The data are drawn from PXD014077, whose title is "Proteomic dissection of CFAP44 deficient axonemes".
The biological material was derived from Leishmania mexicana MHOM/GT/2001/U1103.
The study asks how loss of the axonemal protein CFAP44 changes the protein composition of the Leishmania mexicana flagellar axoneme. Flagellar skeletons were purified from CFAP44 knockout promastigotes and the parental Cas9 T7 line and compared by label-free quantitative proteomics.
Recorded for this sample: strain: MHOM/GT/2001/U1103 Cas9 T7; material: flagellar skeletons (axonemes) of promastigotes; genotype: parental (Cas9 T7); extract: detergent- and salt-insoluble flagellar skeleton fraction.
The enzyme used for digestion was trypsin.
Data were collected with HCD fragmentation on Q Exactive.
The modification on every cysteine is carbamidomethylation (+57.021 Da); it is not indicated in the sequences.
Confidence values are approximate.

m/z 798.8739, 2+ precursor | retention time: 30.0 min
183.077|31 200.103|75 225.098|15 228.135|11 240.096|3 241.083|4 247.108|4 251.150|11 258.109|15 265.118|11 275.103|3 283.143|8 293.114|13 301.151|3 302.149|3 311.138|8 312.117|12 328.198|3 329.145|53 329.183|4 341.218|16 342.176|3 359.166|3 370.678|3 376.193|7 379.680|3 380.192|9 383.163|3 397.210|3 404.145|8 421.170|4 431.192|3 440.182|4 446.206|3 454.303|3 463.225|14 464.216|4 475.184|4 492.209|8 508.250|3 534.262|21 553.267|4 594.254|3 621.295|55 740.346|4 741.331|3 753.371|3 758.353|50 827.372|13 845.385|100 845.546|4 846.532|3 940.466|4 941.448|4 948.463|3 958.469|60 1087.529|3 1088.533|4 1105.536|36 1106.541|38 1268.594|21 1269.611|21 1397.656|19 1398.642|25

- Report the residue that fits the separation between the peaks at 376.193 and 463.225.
  The observed gap, 87.032, agrees with the residue mass of serine (S), 87.032.

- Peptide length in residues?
  Number of residues: 15.

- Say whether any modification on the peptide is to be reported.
  No.

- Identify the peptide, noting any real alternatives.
  AQEYFLSHSASSGGR
ID confidence: 0.99

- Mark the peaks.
  845.385 y(9)
200.103 b(2)
958.469 y(10)
621.295 y(7)
329.145 b(3)
758.353 y(8)
1106.541 y(11) M+1
1105.536 y(11)
183.077 b(2)-17
1268.594 y(12)
534.262 y(6)
225.098 SH internal
258.109 QE internal
463.225 y(5)
293.114 EY internal
827.372 y(9)-18
312.117 b(3)-17
265.118 EY-28 internal
311.138 b(3)-18
492.209 b(4)
376.193 y(4)
421.170 QEY internal
553.267 y(11)^2+
440.182 EYF internal
464.216 a(4)
940.466 y(10)-18
1088.533 y(11)-18 M+1
475.184 b(4)-17
941.448 y(10)-17
740.346 y(8)-18
359.166 y(4)-17
741.331 y(8)-17
301.151 a(3)
302.149 y(7)-18^2+
1087.529 y(11)-18
370.678 y(8)-18^2+
240.096 QE-18 internal
379.680 y(8)^2+
275.103 EY-18 internal

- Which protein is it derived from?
  Dynein heavy chain, cytoplasmic (LMXM_25_0980, E9AXH6), residues 472 to 486.

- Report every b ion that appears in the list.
  b2, b3 and b4.